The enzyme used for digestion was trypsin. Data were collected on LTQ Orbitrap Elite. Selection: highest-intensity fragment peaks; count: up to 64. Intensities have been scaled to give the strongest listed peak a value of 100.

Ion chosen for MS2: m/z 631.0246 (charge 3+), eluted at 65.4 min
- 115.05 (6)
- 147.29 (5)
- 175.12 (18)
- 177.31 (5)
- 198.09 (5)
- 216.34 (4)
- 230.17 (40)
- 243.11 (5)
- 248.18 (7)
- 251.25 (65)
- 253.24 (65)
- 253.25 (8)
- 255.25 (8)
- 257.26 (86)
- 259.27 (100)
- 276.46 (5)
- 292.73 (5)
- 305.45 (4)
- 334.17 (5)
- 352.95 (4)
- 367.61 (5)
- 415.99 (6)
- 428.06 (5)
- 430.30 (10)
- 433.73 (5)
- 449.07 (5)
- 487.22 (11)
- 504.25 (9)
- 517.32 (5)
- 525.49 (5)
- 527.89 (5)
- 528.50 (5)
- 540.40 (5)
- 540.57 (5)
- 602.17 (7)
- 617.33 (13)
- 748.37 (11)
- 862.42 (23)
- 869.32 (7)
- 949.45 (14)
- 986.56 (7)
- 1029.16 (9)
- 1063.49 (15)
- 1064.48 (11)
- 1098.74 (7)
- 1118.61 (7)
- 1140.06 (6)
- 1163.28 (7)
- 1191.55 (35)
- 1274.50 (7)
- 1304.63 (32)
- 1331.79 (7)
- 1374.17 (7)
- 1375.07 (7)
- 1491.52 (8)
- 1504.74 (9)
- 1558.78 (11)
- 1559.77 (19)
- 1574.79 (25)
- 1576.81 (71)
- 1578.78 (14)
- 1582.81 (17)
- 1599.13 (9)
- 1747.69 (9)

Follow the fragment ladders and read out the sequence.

In neutral form, the 3+ precursor at m/z 631.0246 has a mass of 1890.052 Da.

Series: y; read from: C-terminus; start: water plus a proton (19.018):
y1 175.12: +156.10 = R
y ion 504.25: +329.13 = an unresolved gap
y ion 617.33: +113.08 = L/I
y ion 748.37: +131.04 = M
y ion 862.42: +114.05 = N
y ion 949.45: +87.03 = S
y ion 1063.49: +114.04 = N
y ion 1191.55: +128.06 = Q
y ion 1304.63: +113.08 = L/I
From the last y ion to the intact peptide (MH+): 586.43 = K(+229.16) with the terminal +229.16

Combined: (+229.16)-K(+229.16)LQNSNML<329.13>R. These steps give only the mass of each gap. Leu and Ile weigh the same, so both are written L.

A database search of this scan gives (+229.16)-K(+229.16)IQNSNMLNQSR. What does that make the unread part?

329.13 = NQS (calculated 329.134)
Whole peptide: calculated 1890.051 Da, measured 1890.052.

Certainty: almost certain, 99%
Peak identities: 175.12 [y1+]; 230.17 [whole tag]; 487.22 [y4-NH3+]; 504.25 [y4+]; 617.33 [y5+]; 748.37 [y6+]; 862.42 [y7+]; 949.45 [y8+]; 1063.49 [y9+]; 1191.55 [y10+]; 1304.63 [y11+]